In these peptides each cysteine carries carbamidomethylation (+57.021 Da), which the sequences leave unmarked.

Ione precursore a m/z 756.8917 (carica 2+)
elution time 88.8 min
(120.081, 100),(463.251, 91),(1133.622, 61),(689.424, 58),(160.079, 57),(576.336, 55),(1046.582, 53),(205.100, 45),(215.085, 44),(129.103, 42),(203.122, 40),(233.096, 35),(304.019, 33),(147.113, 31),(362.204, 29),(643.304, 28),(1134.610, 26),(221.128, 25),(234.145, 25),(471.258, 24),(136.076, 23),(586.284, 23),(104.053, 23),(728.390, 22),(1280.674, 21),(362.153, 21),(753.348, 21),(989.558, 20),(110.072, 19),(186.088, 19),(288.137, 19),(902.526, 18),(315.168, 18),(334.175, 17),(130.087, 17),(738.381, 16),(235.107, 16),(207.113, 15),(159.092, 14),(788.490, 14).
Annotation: M immonium 104.053, F immonium 120.081, y1-18 129.103, y1-17 130.087, y1 147.113, a2 205.100, int. FS-28 207.113, b2-18 215.085, b2 233.096, y2 234.145, int. FS 235.107, b3-18 362.153, y4 362.204, y5 463.251, y6 576.336, y7 689.424, y8 788.490, y9 902.526, y10 989.558, y11 1046.582, y12 1133.622, y13 1280.674
Interpretation: MTFSGSNVLITGASK
Probability: 99%
Elemental formula: C65H109N17O22S; Monoisotopic mass: 1511.7654 Da; Mass error: +2.3 ppm; Intensity explained: 65%; Bonds covered: 12 of 14; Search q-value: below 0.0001; Source protein: 3-oxoacyl-[acyl-carrier-protein] reductase (fabG, A0AAI8MLH5); Position in protein: 1-15; Observed mass: 1511.769 Da; Order not shown by the fragments: M1-T2, G12-A13

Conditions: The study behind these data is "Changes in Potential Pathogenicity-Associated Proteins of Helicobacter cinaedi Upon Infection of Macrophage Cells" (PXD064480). Sampled organism(s): Helicobacter cinaedi CCUG 18818 = ATCC BAA-847. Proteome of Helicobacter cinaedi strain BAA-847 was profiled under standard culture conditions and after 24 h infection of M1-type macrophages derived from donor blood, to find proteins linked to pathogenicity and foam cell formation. Sample details: strain: ATCC BAA-847. enzyme=trypsin. MS instrument: Q Exactive HF.